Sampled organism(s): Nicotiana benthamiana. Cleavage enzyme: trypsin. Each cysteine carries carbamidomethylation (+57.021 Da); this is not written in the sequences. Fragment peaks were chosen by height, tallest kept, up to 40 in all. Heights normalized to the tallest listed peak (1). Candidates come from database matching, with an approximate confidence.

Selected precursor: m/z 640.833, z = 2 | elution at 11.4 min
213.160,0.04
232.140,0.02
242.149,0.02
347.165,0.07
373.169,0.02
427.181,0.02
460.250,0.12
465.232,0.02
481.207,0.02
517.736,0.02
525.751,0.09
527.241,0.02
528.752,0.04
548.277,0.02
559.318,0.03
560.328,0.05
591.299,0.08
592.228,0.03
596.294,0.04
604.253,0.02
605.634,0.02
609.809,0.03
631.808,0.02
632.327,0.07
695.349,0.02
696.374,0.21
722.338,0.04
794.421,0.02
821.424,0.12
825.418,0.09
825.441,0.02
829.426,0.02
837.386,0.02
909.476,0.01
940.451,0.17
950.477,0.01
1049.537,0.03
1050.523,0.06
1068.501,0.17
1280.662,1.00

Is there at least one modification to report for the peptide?
The answer is no.

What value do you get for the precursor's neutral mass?
1279.651 Da, obtained as 2 × (m/z − 1.00728).

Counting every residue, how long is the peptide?
The peptide has 11 residues.

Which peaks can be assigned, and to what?
y2 (232.140), y3 (347.165), y4 (460.250), y5 (559.318), y6 (696.374), y7 (825.418), y8 (940.451), y9 (1068.501), y10^2 (591.299), b2 (213.160), b6 (722.338), b7 (821.424), b9 (1049.537), y9-H2O^2 (525.751), p-NH3^2 (632.327), p (1280.662), int LQ (242.149)

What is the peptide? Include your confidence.
- VLQDEHVIDGR: confident

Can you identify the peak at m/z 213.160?
m/z 213.160 is due to b2, that is, the first 2 residues (VL), charge 1+.